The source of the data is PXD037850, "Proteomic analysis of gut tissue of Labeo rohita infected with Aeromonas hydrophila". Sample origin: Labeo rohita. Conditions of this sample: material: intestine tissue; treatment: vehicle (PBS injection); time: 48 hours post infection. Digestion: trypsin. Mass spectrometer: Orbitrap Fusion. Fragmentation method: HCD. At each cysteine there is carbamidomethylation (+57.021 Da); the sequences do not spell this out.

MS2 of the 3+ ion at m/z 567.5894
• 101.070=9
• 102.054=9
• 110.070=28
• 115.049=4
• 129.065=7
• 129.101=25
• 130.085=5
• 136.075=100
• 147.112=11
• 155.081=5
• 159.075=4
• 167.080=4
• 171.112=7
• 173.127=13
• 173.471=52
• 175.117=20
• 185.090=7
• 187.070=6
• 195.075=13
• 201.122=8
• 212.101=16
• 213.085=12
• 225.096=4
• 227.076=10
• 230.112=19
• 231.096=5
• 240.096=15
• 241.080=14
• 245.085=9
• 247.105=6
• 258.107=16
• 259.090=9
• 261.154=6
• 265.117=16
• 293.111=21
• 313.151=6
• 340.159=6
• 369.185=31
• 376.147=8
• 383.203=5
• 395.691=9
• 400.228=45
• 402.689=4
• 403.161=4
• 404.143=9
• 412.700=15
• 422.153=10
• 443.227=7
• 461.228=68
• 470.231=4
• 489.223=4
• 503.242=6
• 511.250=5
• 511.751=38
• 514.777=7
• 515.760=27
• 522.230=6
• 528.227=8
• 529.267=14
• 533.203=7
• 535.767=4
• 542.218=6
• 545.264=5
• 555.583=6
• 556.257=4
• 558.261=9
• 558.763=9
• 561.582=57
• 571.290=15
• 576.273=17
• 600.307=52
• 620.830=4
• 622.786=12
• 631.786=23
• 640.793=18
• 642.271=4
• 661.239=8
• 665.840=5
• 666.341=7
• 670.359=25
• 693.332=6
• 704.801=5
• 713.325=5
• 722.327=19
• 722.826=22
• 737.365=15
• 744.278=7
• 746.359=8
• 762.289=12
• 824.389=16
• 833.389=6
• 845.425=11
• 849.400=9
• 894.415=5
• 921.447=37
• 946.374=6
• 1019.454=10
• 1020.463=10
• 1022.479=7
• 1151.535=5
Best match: QEYEETPSHAEPQR (very strong, 99%)
Precursor error: +1.5 ppm | Bond coverage: 11 of 13 | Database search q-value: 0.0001 | Observed mass: 1699.746 Da
Marked peaks: 101.07: a1, 102.05: immonium E, 110.07: immonium H, 136.08: immonium Y, 167.08: int. PS-H2O, 175.12: y1, 185.09: int. PS, 213.09: int. ET-H2O, 225.10: int. SH, 230.11: a2, 231.10: int. ET, 240.10: b2-H2O, 241.08: b2-NH3, 258.11: b2, 259.09: int. EE, 265.12: int. EY-CO, 293.11: int. EY, 369.19: y6++, 383.20: y3-NH3, 400.23: y3, 403.16: b3-H2O, 404.14: b3-NH3, 412.70: y7++, 422.15: int. EYE, 461.23: y8++, 503.24: y9-NH3++, 511.75: y9++, 522.23: int. PSHAE, 529.27: y4, 542.22: b9-H2O++, 561.58: precursor-H2O+++, 576.27: y10++, 600.31: y5, 631.79: y11-H2O++, 640.79: y11++, 661.24: b5-H2O, 713.33: y12-H2O++, 722.33: y12++, 722.83: y12++ iso1, 737.37: y6, 762.29: b6-H2O, 824.39: y7, 921.45: y8, 946.37: b8-H2O, 1151.54: y10